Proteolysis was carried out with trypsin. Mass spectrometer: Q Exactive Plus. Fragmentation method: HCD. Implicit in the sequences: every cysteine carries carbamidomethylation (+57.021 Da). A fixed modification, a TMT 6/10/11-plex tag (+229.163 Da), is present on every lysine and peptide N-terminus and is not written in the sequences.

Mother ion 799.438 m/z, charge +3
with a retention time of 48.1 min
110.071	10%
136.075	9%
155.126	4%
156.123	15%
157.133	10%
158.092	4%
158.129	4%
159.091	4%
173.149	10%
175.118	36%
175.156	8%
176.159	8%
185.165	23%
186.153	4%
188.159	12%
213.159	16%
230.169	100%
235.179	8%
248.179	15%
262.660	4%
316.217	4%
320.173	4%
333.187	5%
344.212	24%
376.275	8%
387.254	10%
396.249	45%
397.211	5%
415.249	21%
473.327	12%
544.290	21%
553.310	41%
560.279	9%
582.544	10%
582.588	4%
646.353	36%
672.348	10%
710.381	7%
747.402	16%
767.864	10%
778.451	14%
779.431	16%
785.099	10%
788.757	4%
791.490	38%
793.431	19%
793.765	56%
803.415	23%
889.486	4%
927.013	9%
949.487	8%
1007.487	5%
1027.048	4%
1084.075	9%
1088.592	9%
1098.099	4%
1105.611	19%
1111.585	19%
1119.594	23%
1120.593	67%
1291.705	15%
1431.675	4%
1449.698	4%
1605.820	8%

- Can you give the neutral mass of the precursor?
  Take the m/z, subtract 1.00728, multiply what remains by 3, and you get 2395.292 Da.

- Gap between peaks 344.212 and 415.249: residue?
  It works out to 71.037, which fits alanine (A) (residue mass 71.037).

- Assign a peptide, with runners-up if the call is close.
  1. NAEQFKDQADKASTR (99%)

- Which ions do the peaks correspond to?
  tag ion (230.169), precursor-NH3 3+ (793.765), y5 2+ (396.249), y8 2+ (553.310), y5 (791.490), b7 2+ (646.353), y1 (175.118), b1 (344.212), b10 2+ (803.415), b2 (415.249), b3 (544.290), y8 (1105.611), precursor-H2O 3+ (793.431), b7 (1291.705), b4 (672.348), a2 (387.254), y8-NH3 (1088.592), y12 2+ (927.013), b10 (1605.820), b8 2+ (710.381), y1-NH3 (158.092), a1 (316.217), y6-NH3 (889.486), y14 2+ (1027.048)

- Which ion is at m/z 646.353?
  The ion at m/z 646.353 is b7 2+, corresponding to the first 7 residues (NAEQFKD), charge 2+.

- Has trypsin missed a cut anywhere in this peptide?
  The sequence shows 2: after K6 and K11.

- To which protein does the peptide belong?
  Myosin-9 (Myh9, Q8VDD5), residues 1857 to 1871.

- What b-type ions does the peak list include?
  b1, b2, b3, b4, b7, b8 and b10.